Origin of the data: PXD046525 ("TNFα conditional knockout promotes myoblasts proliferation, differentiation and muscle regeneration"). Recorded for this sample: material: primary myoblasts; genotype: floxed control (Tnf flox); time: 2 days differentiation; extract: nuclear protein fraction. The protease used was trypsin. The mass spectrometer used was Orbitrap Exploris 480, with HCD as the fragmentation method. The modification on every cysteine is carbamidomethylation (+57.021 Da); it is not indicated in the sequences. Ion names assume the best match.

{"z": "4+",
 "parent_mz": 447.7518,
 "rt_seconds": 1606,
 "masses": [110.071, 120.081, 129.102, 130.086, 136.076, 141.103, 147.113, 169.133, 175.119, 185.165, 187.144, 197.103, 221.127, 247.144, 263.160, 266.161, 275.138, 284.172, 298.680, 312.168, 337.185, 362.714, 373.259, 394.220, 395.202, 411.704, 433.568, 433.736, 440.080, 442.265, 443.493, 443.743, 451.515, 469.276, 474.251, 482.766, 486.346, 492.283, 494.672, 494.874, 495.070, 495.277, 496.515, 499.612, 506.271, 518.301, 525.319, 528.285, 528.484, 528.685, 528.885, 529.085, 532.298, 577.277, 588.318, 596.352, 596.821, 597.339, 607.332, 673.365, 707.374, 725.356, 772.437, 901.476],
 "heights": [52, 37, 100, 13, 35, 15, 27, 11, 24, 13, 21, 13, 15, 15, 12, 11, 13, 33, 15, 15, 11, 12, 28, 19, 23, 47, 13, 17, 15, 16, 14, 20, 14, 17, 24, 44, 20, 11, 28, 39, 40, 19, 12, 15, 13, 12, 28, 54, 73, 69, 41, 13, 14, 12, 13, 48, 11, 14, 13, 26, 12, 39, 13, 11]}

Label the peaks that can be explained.
ion	m/z
y1 +K	147.113
y2 +H	284.172
y4 +IQ	525.319
y4++	263.160
y5 +A	596.352
y5++	298.680
y13+++	499.612
b5++	312.168
b8++ +LVE	482.766
b9++ +V	532.298
b10++ +E	596.821
y1-H2O	129.102
y1-NH3	130.086
y2-H2O	266.161
y3-H2O	394.220
y3-NH3	395.202
b2-NH3	275.138
b8-NH3++	474.251
parent-NH3++++	443.493
int(PPHLVE)	673.365
imm H	110.071
imm Y	136.076
parent-NH3++++ 13C	443.743

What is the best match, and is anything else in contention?
KYPPHLVEVEAIQHK
Confidence: very high
Lower-ranked matches: none

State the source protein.
Unconventional myosin-VIIa (Myo7a, P97479), residues 1884 to 1898.